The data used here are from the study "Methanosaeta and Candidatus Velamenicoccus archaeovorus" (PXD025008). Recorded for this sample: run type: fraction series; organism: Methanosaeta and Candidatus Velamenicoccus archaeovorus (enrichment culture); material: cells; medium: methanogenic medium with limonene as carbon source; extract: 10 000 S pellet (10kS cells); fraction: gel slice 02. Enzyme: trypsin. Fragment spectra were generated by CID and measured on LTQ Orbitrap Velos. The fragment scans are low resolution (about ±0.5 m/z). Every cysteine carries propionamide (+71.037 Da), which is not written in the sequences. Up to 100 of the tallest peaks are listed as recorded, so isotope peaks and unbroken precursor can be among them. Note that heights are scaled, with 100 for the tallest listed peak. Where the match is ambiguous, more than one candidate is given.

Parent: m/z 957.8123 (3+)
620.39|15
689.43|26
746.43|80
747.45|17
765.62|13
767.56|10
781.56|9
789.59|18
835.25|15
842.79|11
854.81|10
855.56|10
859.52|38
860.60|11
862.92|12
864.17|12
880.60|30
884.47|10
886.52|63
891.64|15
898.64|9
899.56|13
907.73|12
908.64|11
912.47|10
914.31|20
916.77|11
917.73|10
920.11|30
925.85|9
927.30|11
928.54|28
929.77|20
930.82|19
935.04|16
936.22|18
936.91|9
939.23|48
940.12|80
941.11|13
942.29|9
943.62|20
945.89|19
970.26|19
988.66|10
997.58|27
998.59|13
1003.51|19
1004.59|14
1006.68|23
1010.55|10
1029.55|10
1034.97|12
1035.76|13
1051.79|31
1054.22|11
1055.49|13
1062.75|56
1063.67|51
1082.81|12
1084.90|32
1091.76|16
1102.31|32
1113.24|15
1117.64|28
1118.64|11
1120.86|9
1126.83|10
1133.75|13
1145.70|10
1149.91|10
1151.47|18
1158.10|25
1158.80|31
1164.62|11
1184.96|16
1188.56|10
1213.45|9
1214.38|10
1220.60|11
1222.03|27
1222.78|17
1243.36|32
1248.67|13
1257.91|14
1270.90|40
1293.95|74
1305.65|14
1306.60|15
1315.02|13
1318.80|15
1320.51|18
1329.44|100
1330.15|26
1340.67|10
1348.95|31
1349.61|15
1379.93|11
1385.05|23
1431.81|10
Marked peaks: y7 (689.43), y8 (746.43), y9 (859.52), y19^2 (928.54), y22^2 (1084.90), y23^2 (1158.10), y25^2 (1257.91), b10 (1145.70), b22^2 (1120.86), b24^2 (1220.60), b25^2 (1270.90), y8+i (747.45), y9+i (860.60)
First choice: ELN[+0.9840]AQFVNVESEHSAASVVLGGEATGVR - 40%; ELNAQFVNVESEHSAASVVLGGEATGVR at M+1 - 30%; ELNAQFVN[+0.9840]VESEHSAASVVLGGEATGVR - 10%; ELNAQ[+0.9840]FVNVESEHSAASVVLGGEATGVR - 5%
Observed mass: 2870.415 Da